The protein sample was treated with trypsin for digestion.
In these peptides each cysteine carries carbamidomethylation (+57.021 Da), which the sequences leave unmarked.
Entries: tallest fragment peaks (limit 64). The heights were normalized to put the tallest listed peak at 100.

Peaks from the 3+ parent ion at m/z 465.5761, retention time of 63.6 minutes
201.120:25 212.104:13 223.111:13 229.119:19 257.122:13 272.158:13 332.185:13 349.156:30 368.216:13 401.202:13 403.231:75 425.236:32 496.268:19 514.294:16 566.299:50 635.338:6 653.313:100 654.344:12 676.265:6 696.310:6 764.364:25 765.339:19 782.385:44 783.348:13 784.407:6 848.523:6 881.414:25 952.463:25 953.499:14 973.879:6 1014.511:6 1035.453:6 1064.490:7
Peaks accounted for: a2 at 201.120 | b2 at 229.119 | int TAVE at 401.202 | y4 at 403.231 | b4-H2O at 425.236 | b5-H2O at 496.268 | b5 at 514.294 | y5 at 566.299 | y6 at 653.313 | y7-H2O at 764.364 | y7-NH3 at 765.339 | y9 at 952.463
Putative IDs:
1. DLLTAVESYANAK (99%)
Modifications: none | Calculated mass: 1393.7089 Da | Precursor error: -1.7 ppm | Order taken from the database: D1-L2, L3-T4, V6-E7, A10-K13